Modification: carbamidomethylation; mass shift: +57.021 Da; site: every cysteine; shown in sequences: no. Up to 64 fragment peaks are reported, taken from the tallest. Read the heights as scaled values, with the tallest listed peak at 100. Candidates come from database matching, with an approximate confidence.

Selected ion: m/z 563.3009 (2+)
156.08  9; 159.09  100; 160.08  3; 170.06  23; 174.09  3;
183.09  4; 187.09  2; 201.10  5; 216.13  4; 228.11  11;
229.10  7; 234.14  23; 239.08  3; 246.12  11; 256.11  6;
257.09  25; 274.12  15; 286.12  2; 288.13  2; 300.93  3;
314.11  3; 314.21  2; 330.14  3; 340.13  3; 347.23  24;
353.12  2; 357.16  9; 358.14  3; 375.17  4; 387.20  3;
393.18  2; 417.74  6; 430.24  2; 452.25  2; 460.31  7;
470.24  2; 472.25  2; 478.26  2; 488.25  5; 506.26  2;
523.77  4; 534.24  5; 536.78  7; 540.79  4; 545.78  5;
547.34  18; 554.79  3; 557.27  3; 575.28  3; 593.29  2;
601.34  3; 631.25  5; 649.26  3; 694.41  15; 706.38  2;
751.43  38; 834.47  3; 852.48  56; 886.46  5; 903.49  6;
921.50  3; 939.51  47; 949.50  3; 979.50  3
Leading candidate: WSTGFSILSK
Posterior probability: 0.99
Calculated monoisotopic mass: 1124.5866 Da
Error: +0.6 ppm
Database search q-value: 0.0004
Neutral mass: 1124.587 Da
Order not shown by the fragments: S9-K10
Annotation: 234.14 is y2, 347.23 is y3, 460.31 is y4, 547.34 is y5, 694.41 is y6, 751.43 is y7, 852.48 is y8, 939.51 is y9, 274.12 is b2, 375.17 is b3, 216.13 is y2-H2O, 834.47 is y8-H2O, 417.74 is y8-H2O 2+, 921.50 is y9-H2O, 256.11 is b2-H2O, 357.16 is b3-H2O, 246.12 is a2, 554.79 is prec-NH3 2+, 314.21 is internal SIL, 393.18 is internal STGF, 159.09 is imm W

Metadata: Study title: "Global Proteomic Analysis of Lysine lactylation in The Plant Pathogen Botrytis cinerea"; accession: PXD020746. Proteome-wide survey of lysine lactylation in the necrotrophic plant pathogen Botrytis cinerea. Mycelial proteins from a pooled set of cultures were digested, lactylated peptides were enriched with a pan anti-lactyllysine antibody and identified by LC-MS/MS; there is no comparison between conditions. Conditions of this sample: organism: Botrytis cinerea; strain: B05.10; material: mycelium; genotype: wild type; medium: YEPD; extract: anti-lactyllysine enriched tryptic peptides. Peptides were produced with trypsin as the protease. Mass spectrometer Q Exactive HF, fragmentation HCD.